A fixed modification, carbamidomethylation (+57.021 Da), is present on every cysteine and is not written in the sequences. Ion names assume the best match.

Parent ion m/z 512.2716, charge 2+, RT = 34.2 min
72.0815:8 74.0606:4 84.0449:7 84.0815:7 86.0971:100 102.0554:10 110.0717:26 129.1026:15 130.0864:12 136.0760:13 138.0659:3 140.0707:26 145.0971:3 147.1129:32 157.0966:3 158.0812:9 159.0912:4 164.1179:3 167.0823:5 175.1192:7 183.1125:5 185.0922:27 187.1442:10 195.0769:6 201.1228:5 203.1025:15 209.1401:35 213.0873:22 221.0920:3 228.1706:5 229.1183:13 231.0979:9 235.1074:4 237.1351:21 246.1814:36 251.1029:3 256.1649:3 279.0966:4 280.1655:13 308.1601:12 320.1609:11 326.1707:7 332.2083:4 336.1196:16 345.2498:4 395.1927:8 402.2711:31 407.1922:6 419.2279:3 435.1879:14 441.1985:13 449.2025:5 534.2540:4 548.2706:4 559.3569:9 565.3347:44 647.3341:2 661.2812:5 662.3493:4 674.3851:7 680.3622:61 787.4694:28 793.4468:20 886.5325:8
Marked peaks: V immonium at 72.0815, T immonium at 74.0606, E-H2O immonium at 84.0449, K-NH3 immonium at 84.0815, L/I immonium at 86.0971, a1 at 102.0554, y1-H2O at 129.1026, y1-NH3 at 130.0864, Y immonium at 136.0760, y1 at 147.1129, internal-GV at 157.0966, internal-LD-CO at 201.1228, a2 at 203.1025, b2-H2O at 213.0873, internal-YG at 221.0920, y2-H2O at 228.1706, internal-LD at 229.1183, b2 at 231.0979, y2 at 246.1814, internal-DY-CO at 251.1029, internal-GVV at 256.1649, internal-DY at 279.0966, internal-YGV at 320.1609, b3-H2O at 326.1707, internal-DYG at 336.1196, y3 at 345.2498, y4 at 402.2711, internal-YGVV at 419.2279, internal-DYGV at 435.1879, b4-H2O at 441.1985, internal-LDYG at 449.2025, y5 at 565.3347, b6-H2O at 661.2812, y6-H2O at 662.3493, y6 at 680.3622, y7 at 793.4468
Peptide call: ETLDYGVVK - very high
Elemental formula: C46H74N10O16
Mass error: +0.2 ppm
Explained intensity: 66%
Bond coverage: 7 of 8
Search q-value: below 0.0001
Source protein: Fructose-bisphosphate aldolase (fbaA, Q0RBA8)
Location: 264-272
Taxon: Frankia alni
Observed mass: 1022.529 Da
Likely interfering peptide: HVIDLIASR [z=2] - y1 at 175.1192, b2 at 237.1351, y5 at 559.3569, y6 at 674.3851, y7 at 787.4694, y8 at 886.5325

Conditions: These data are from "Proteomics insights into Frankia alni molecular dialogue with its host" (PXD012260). Sample species: Frankia alni ACN14a. Sample conditions: strain: ACN14a. Peptides were produced with trypsin as the protease. Acquisition was done on Q Exactive.